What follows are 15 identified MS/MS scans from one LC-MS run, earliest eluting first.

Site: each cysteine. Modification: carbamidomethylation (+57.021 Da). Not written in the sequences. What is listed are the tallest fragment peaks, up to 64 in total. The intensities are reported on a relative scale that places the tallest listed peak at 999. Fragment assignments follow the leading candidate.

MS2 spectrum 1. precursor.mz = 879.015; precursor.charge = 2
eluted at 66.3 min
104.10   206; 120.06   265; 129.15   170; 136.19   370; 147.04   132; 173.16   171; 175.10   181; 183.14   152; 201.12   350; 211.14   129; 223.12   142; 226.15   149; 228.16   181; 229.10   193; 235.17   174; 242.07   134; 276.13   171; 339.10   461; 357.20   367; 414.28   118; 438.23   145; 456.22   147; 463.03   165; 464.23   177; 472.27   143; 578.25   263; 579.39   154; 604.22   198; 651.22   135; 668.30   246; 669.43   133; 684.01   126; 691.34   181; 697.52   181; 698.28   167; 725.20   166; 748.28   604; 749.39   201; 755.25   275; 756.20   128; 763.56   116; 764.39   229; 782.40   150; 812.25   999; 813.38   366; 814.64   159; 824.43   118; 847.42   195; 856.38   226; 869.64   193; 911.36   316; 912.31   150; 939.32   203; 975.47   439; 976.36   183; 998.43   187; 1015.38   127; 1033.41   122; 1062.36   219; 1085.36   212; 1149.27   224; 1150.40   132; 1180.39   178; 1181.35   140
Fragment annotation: F immonium 120.06, y1-H2O 129.15, y1 147.04, b2 242.07, y2 276.13, b3-NH3 339.10, y5 651.22, b7-H2O 764.39, b7 782.40, y7 847.42, y8 975.47, y8 isotope 976.36
First choice: KLNAELIKPVFLDEK
Assignment confidence: 99%
Calculated monoisotopic mass: 1756.0135 Da
Share of listed intensity explained: 19%
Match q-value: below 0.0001
Stretches of unproven order: K1-L2, N3-I7, P9-V10, F11-D13

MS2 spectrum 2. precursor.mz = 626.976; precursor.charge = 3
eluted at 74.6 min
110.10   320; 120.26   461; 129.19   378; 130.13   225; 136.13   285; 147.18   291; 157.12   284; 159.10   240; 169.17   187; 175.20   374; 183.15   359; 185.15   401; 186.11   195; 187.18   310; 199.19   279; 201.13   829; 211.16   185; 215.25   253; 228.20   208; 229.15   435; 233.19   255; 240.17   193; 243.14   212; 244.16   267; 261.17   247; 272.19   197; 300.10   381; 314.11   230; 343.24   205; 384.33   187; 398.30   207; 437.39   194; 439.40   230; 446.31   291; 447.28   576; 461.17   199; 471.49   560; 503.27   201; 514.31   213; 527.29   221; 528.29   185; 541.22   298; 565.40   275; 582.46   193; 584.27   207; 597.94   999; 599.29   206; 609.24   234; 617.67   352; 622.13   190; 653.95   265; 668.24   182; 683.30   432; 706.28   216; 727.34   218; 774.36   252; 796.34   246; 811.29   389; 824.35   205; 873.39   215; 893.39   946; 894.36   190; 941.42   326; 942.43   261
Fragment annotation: y1-H2O 129.19, y1 147.18, a2 201.13, b2-H2O 211.16, b2 229.15, y2-NH3 261.17, a3 272.19, b3 300.10, b8++ 437.39, y8++ 447.28, b5 527.29, b11++ 599.29, y5-NH3 609.24, y6 683.30, y7 796.34, b8 873.39, y8 893.39, y8 isotope 894.36
First choice: DLALNQAM[+15.9949]IPLGSCTMK
Assignment confidence: 99%
Calculated monoisotopic mass: 1877.9049 Da
Share of listed intensity explained: 33%
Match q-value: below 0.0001
Stretches of unproven order: D1-L2, L4-N5, Q6-M8, G12-M16

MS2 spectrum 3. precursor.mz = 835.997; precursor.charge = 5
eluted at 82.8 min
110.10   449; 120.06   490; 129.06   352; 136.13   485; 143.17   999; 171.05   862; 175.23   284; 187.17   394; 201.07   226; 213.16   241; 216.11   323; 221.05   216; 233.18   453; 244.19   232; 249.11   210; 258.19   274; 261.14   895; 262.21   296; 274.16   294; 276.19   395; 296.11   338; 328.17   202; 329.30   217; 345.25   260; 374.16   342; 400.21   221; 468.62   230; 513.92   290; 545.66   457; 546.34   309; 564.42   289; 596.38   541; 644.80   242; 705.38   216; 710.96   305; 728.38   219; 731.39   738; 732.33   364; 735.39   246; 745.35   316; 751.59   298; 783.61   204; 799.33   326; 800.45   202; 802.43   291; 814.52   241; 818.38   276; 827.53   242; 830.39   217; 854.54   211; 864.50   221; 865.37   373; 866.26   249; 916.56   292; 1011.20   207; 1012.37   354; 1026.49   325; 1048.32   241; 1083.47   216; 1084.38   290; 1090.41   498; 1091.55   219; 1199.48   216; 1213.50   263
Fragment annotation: H immonium 110.10, F immonium 120.06, Y immonium 136.13, a2 143.17, b2 171.05, y1 175.23, b3 258.19, y5++ 329.30, y7++ 400.21, y8++ 468.62, y11++ 596.38, y6 728.38, y7 799.33, y7 isotope 800.45, y10 1090.41, y10 isotope 1091.55
First choice: VASGEAGGITQHIGAYHVETDNGMITFLDTPGHAAFTSM[+15.9949]R
Assignment confidence: 90%
Calculated monoisotopic mass: 4174.9477 Da
Share of listed intensity explained: 31%
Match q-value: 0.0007
Stretches of unproven order: V1-A2, G4-D29, P31-G32, F36-M39

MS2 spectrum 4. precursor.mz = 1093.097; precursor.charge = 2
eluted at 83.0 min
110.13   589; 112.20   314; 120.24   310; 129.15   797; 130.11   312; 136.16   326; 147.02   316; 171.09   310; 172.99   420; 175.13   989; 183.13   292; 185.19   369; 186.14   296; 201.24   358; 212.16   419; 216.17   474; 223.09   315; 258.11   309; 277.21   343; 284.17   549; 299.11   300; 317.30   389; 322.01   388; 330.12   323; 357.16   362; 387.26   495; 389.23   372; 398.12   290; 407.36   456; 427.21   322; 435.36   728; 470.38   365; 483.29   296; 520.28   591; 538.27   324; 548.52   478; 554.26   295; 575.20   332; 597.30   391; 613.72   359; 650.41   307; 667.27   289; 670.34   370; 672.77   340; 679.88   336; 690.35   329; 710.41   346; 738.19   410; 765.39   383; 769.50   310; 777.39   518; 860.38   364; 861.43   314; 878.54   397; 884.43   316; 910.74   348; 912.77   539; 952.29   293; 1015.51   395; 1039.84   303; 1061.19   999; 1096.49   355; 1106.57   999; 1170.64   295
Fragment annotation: H immonium 110.13, y1 175.13, b2 185.19, y2 322.01, y3 or b4 435.36, b5 548.52, b7 777.39, b8 878.54, b9 1015.51, y10 1170.64
First choice: IAIHLNDTHPVLSIPELM[+15.9949]R
Assignment confidence: 98%
Calculated monoisotopic mass: 2184.1725 Da
Share of listed intensity explained: 20%
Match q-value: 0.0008
Stretches of unproven order: I1-A2, I3-L5, N6-D7, P10-L17

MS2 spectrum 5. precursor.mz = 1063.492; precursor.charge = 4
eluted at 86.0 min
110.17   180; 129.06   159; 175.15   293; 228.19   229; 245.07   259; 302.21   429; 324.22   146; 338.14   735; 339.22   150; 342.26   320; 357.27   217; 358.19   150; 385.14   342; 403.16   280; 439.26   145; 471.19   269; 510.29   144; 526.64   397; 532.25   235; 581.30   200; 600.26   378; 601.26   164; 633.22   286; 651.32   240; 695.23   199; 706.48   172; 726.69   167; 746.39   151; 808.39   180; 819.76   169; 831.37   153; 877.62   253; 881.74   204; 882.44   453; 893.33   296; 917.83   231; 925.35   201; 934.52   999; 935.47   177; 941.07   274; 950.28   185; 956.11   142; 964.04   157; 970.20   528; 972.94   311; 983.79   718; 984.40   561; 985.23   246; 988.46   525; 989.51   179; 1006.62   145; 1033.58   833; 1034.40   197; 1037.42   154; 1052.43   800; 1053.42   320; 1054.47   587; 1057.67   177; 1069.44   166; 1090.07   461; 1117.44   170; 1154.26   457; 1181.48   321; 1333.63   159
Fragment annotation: H immonium 110.17, y1 175.15, b3-H2O 324.22, y2 338.14, b3 342.26, b4 471.19, y4 510.29, y9++ 526.64, y5 581.30, b5 600.26, b5 isotope 601.26, y6 695.23, y7 808.39, b14++ 819.76, b15++ 877.62, b17++ 934.52, y17++ 972.94, b18++ 983.79, b19++ 1033.58, b9 1037.42, y9 1052.43, y9 isotope 1053.42, b20++ 1090.07, b21++ 1154.26, y10 1181.48
First choice: GFHEEPQVLHYDADDGGVVLQPGM[+15.9949]TFTIEPM[+15.9949]LNAGDYR
Assignment confidence: 99%
Calculated monoisotopic mass: 4249.9361 Da
Share of listed intensity explained: 49%
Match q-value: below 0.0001
Stretches of unproven order: G1-H3, P6-L9, H10-D14, P22-I28, P30-M31, G35-D36

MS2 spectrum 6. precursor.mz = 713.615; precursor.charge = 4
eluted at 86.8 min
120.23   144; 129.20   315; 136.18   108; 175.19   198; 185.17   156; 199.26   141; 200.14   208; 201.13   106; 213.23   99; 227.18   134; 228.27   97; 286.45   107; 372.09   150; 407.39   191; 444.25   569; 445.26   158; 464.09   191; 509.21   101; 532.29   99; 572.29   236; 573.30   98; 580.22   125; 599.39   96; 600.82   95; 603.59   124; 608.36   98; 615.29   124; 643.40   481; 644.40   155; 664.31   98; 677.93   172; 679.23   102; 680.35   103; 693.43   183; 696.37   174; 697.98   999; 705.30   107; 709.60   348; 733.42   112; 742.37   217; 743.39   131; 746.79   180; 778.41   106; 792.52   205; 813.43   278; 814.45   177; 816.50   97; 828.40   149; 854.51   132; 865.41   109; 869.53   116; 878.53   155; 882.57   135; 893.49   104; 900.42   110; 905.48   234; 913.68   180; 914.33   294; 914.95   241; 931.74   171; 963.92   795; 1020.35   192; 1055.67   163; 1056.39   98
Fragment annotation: y1 175.19, y8++ or b4 407.39, y4 444.25, y4 isotope 445.26, y5 572.29, y5 isotope 573.30, b6 615.29, y6 643.40, y6 isotope 644.40, y7 742.37, y7 isotope 743.39, b14++ or y15++ 778.41, y8 813.43, y8 isotope 814.45, b16++ 878.53, b17++ 914.33, b18++ 963.92, b19++ 1020.35, b20++ 1055.67
First choice: GSM[+15.9949]DAHEVNALREEVTAVLAVAKPGDR
Assignment confidence: 99%
Calculated monoisotopic mass: 2850.4294 Da
Share of listed intensity explained: 39%
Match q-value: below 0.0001
Stretches of unproven order: G1-H6, E7-T16, P24-D26

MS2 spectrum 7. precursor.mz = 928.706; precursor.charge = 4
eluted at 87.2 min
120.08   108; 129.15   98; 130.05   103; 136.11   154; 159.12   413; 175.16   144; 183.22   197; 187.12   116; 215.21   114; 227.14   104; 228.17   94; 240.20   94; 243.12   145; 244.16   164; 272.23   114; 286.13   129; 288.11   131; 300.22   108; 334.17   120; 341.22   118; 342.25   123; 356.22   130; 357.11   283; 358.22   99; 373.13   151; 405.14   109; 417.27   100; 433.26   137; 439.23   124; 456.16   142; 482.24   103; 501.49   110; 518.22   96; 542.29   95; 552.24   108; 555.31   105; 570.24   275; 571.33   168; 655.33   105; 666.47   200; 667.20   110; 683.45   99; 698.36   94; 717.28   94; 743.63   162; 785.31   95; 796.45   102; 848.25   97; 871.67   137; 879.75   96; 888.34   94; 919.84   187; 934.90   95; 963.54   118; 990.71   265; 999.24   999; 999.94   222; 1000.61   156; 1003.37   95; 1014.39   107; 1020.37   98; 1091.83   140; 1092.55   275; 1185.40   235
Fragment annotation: F immonium 120.08, y1-NH3 130.05, Y immonium 136.11, W immonium 159.12, b3 286.13, y3-NH3 288.11, y6++ 342.25, b4 357.11, b4 isotope 358.22, y4 433.26, b5 456.16, y5-H2O 552.24, y5 570.24, y6 683.45, b7-NH3 717.28, y7 796.45, y18++ 999.24, b10-NH3 1003.37, b10 1020.37
First choice: NGNAVDYQTGPIIWGEPGTNGQHAFYQLIHQGTK
Assignment confidence: 90%
Calculated monoisotopic mass: 3710.7866 Da
Share of listed intensity explained: 38%
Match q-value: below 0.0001
Stretches of unproven order: N1-N3, D6-G10, P11-E16, P17-Q27, Q31-K34

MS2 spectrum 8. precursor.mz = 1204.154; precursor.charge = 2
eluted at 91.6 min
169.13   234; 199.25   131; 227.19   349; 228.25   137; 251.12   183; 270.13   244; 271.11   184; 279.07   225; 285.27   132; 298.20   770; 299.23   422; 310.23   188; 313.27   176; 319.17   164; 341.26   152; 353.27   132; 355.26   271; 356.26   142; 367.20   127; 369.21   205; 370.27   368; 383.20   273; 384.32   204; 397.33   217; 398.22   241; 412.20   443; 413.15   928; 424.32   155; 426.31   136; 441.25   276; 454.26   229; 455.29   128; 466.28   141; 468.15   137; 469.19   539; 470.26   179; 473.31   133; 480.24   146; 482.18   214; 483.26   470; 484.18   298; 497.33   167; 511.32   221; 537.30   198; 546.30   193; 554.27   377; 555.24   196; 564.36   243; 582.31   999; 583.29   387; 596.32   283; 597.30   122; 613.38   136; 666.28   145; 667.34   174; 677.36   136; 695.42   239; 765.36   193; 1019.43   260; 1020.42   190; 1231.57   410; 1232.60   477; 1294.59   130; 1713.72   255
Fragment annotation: a2 199.25, b2 227.19, a3 270.13, b3 298.20, y3 319.17, a4 369.21, b4 397.33, a5 426.31, b5 454.26, a6 497.33, y5 546.30, a7 554.27, b7-H2O 564.36, b7 582.31, b7 isotope 583.29, y12++ 666.28, a8 667.34, b8-H2O 677.36, b8 695.42, y9 1019.43, y9 isotope 1020.42, y11 1231.57
First choice: IIAVGAGIPGDIVPDCTVINLSGR
Assignment confidence: 90%
Calculated monoisotopic mass: 2406.2941 Da
Share of listed intensity explained: 38%
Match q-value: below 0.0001
Stretches of unproven order: A6-G7, P9-I12, P14-D15, C16-I19, N20-L21, S22-R24

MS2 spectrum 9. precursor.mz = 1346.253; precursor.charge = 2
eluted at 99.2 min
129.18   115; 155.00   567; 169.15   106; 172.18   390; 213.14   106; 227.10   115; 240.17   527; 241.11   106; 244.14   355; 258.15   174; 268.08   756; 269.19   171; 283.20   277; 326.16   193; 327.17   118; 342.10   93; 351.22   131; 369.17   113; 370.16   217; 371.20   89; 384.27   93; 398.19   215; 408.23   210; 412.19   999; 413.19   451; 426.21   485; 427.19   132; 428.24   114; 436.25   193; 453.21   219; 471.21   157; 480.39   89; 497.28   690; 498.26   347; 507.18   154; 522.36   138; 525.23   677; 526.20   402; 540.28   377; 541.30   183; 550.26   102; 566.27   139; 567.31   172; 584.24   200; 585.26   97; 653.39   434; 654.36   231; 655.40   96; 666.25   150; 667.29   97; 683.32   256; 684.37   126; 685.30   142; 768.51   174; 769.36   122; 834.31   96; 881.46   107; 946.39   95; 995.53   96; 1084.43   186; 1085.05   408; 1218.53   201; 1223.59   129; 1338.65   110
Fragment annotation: y2-NH3 227.10, b3-H2O 240.17, y2 244.14, b3 258.15, a5 384.27, y4 or b5 412.19, a6 497.28, b6-H2O 507.18, y5-H2O 522.36, b6 525.23, y5 540.28, y5 isotope 541.30, y6 653.39, y6 isotope 654.36, y7 768.51, y8 881.46, b11 995.53
First choice: TGVPGIPANSTLVFDVELLDIKPAPK
Assignment confidence: 90%
Calculated monoisotopic mass: 2690.4895 Da
Share of listed intensity explained: 37%
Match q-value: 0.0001
Stretches of unproven order: T1-V3, P4-I6, P7-T11, L12-L18, K22-A24, P25-K26

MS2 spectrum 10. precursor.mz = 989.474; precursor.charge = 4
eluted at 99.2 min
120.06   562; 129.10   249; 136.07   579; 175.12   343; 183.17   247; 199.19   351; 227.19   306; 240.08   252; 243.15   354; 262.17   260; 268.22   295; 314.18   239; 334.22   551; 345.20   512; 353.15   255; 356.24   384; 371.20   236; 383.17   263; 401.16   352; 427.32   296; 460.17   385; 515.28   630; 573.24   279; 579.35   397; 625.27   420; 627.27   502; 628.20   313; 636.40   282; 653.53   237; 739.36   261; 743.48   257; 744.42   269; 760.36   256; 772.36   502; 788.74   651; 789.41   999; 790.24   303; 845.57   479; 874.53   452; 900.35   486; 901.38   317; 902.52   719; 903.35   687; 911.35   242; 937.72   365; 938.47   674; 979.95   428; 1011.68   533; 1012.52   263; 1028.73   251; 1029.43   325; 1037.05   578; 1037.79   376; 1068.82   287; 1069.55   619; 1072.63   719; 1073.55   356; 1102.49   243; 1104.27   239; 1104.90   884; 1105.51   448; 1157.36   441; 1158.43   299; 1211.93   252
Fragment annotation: F immonium 120.06, y1 175.12, a2 183.17, y2 262.17, a4 353.15, b6 625.27, y6 739.36, y15++ 760.36, b7 772.36, y17++ 845.57, b8 900.35, b8 isotope 901.38, y18++ 902.52, y8 911.35, y19++ 938.47, y20++ 1011.68, b9 1029.43, y21++ 1068.82, y22++ 1104.90, b10 1157.36, b10 isotope 1158.43
First choice: LPLGDEFQEQLESNFADM[+15.9949]ANIGGRPGGAITAGCFLSR
Assignment confidence: 98%
Calculated monoisotopic mass: 3953.8676 Da
Share of listed intensity explained: 34%
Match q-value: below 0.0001
Stretches of unproven order: L1-E6, L11-F15, I21-G22, G23-I29, T30-A31, G32-L35

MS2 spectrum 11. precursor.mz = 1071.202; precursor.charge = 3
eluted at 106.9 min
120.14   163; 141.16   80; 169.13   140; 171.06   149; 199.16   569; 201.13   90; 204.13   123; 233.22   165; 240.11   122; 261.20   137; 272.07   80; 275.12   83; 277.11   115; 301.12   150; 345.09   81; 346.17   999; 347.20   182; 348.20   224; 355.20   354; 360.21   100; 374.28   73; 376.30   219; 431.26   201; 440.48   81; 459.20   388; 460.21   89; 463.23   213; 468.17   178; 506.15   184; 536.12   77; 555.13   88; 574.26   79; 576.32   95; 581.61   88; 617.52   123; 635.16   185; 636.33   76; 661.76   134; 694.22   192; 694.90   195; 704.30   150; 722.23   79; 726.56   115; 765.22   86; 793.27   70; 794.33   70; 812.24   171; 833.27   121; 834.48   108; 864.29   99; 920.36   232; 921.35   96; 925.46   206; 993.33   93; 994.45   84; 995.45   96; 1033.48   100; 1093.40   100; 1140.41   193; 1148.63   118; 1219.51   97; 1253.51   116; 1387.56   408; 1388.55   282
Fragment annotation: F immonium 120.14, a2 171.06, b2 199.16, y2 204.13, y3 275.12, b3 346.17, y4 376.30, a4 431.26, b4 459.20, b4 isotope 460.21, y5 463.23, y6 576.32, y7 704.30, y8 833.27, y9 920.36, y9 isotope 921.35, y10 1033.48, b9 1093.40, y11 1148.63, y12 1219.51, y14 1387.56, y14 isotope 1388.55
First choice: VVFLPDYCVSAAEM[+15.9949]LIPAADISEQISTAGK
Assignment confidence: 99%
Calculated monoisotopic mass: 3210.5829 Da
Share of listed intensity explained: 48%
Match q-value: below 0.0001
Stretches of unproven order: P5-V9, S10-I16, P17-A18, G29-K30

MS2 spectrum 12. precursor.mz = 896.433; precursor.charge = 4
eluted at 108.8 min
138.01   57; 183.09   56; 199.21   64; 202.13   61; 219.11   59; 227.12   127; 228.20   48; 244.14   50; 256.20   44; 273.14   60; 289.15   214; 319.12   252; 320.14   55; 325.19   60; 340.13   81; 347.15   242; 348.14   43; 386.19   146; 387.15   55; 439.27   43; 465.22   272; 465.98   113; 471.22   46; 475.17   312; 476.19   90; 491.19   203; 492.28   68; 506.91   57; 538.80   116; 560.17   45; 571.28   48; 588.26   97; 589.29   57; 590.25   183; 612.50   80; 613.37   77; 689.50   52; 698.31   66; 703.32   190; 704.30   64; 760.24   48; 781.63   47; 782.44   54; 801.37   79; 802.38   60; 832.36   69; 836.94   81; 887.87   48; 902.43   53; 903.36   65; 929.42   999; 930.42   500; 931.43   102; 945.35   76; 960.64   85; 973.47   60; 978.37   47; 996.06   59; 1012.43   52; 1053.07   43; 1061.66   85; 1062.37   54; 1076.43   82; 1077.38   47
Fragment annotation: y3 289.15, a2 319.12, b2 347.15, y4-H2O 386.19, y9++ 465.22, b3 475.17, b3 isotope 476.19, y5 491.19, y5 isotope 492.28, y10++ 538.80, b4-NH3 571.28, b4 588.26, y6 590.25, y7 703.32, y7 isotope 704.30, b6 760.24, y8 832.36, y9 929.42, y9 isotope 930.42, b8 945.35, b20++ 1061.66, y10 1076.43, y10 isotope 1077.38
First choice: CWQLGDANPILFIHDVGAGGLSNAM[+15.9949]PELVSDGGR
Assignment confidence: 90%
Calculated monoisotopic mass: 3581.7031 Da
Share of listed intensity explained: 63%
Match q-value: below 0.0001
Stretches of unproven order: C1-W2, G5-D6, A7-N8, P9-G20, L21-A24, S30-D31, G32-R34

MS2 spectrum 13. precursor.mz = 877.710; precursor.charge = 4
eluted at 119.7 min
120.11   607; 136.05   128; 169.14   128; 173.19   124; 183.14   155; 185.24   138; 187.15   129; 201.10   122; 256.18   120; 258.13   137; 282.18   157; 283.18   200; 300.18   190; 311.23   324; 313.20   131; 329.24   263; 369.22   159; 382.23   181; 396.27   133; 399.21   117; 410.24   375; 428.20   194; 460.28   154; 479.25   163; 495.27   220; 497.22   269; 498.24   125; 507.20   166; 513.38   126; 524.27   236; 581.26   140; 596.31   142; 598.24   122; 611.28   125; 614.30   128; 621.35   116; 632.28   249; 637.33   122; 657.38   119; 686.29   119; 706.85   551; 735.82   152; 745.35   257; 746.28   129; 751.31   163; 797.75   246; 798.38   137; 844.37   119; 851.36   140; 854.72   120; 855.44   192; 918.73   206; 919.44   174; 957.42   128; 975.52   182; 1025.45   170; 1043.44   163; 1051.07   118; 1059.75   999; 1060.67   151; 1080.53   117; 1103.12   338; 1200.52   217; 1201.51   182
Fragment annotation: F immonium 120.11, b2 201.10, b3 258.13, b4-H2O 311.23, b4 329.24, b5-H2O 410.24, b5 428.20, y8++ 479.25, y4 495.27, b6-H2O 497.22, b7-H2O 596.31, b7 614.30, y5 632.28, y12++ 657.38, y20+++ 706.85, y6 745.35, y6 isotope 746.28, y7 844.37, y17++ 919.44, y8 or b19++ 957.42, y18++ 975.52, b11-H2O 1025.45, b11 1043.44, y20++ 1059.75, y21++ 1103.12, y11 1200.52, y11 isotope 1201.51
First choice: EAGAVSVVDNTFLSPALQNPLALGADLVLHSCTK
Assignment confidence: 99%
Calculated monoisotopic mass: 3506.8079 Da
Share of listed intensity explained: 56%
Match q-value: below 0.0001
Stretches of unproven order: E1-A2, S6-V7, V8-T11, F12-L13, P15-A16, Q18-A22, G24-D26, S31-K34

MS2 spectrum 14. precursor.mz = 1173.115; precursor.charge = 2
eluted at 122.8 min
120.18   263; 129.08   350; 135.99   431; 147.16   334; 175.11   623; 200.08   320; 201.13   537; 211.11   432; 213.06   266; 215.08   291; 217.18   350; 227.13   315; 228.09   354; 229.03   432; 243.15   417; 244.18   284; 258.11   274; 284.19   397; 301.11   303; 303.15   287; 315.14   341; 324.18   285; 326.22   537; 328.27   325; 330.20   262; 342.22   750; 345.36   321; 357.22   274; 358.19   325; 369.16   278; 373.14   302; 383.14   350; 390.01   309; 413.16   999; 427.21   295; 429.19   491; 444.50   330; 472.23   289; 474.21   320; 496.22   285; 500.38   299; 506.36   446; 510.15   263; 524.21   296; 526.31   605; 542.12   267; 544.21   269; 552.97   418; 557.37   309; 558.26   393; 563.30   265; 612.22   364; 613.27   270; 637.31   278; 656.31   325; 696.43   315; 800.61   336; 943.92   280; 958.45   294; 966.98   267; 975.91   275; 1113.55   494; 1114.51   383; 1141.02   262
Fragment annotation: y1 175.11, a2 201.13, b2-H2O 211.11, y2-H2O 228.09, b2 229.03, b3-H2O 324.18, b3 342.22, y3 345.36, b4 413.16, y4-NH3 427.21, b5 526.31, y5 557.37, b7 696.43, y7 800.61, b9 958.45, y17++ 966.98
First choice: DIIAILGM[+15.9949]DELSEEDKLVVAR
Assignment confidence: 99%
Calculated monoisotopic mass: 2344.2196 Da
Share of listed intensity explained: 31%
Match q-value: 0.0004
Stretches of unproven order: D1-I2, L6-G7, M8-D9, E10-E14, D15-K16, L17-V18, V19-A20

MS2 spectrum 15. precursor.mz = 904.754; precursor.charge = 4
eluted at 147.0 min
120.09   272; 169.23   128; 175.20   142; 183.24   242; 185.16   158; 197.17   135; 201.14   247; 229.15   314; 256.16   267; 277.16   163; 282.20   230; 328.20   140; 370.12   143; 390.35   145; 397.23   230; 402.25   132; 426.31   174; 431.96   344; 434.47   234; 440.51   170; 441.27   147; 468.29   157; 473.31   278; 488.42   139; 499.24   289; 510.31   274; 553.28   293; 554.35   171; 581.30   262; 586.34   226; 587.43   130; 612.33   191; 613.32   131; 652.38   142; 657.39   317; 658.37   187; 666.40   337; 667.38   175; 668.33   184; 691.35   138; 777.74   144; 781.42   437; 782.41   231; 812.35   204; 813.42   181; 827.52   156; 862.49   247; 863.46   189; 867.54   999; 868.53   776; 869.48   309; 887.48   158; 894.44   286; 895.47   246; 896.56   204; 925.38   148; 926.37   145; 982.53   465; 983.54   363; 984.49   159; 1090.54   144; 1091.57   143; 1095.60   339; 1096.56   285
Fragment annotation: F immonium 120.09, y1 175.20, a2 201.14, b2 229.15, y2-H2O 256.16, b4 397.23, y3 402.25, y8++ 434.47, y4 473.31, b5 510.31, a6 553.28, b6 581.30, y5 586.34, b7 652.38, y6 657.39, b8 781.42, b8 isotope 782.41, y8 867.54, b9 894.44, y9 982.53, y9 isotope 983.54, y10 1095.60, y10 isotope 1096.56
First choice: IDPALAAEILTLPSANEIAELFEVIDPIAIAQVR
Assignment confidence: 90%
Calculated monoisotopic mass: 3614.9811 Da
Share of listed intensity explained: 46%
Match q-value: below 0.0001
Stretches of unproven order: I1-D2, P3-A4, L10-V24, P27-I28, Q32-V33

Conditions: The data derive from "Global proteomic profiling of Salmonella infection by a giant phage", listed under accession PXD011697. The sample comes from Salmonella phage SPN3US. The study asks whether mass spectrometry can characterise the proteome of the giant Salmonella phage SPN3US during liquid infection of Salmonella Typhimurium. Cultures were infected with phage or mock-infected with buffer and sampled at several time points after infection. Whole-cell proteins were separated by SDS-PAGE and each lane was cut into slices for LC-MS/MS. The digesting enzyme was trypsin. Spectra were acquired on Orbitrap Fusion Lumos. MS2 resolution: low (0.5 m/z tolerance).